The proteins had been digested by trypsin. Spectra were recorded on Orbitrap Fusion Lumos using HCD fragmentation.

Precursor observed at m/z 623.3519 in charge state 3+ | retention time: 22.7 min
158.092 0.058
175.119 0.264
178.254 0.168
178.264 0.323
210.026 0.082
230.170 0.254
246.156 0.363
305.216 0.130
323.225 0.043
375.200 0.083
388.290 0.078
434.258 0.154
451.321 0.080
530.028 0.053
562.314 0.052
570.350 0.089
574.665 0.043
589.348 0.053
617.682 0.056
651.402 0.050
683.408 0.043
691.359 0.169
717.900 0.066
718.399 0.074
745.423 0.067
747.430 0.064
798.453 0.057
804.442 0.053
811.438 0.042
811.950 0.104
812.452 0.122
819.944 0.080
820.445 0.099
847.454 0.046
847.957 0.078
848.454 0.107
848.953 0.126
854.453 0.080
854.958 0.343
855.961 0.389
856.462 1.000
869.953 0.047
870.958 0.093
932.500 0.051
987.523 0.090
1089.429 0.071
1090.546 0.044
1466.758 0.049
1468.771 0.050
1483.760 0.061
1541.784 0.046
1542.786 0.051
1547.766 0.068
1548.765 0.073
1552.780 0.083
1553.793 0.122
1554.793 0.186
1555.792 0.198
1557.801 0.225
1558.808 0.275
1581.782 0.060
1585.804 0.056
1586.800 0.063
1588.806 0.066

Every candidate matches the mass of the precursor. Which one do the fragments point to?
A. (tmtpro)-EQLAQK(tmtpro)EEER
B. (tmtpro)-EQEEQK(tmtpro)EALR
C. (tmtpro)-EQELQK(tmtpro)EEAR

C, that is, (tmtpro)-EQELQK(tmtpro)EEAR.

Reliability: 0.99
Identified fragments: 246.156 [y2], 175.119 [y1], 691.359 [b3], 434.258 [b1], 305.216 [intact tag], 812.452 [b8(2+)+i], 811.950 [b8(2+)], 375.200 [y3], 718.399 [y9(2+)+i], 717.900 [y9(2+)], 747.430 [b7(2+)], 158.092 [y1-NH3], 589.348 [y7(2+)], 804.442 [b4], 562.314 [b2], 932.500 [b5]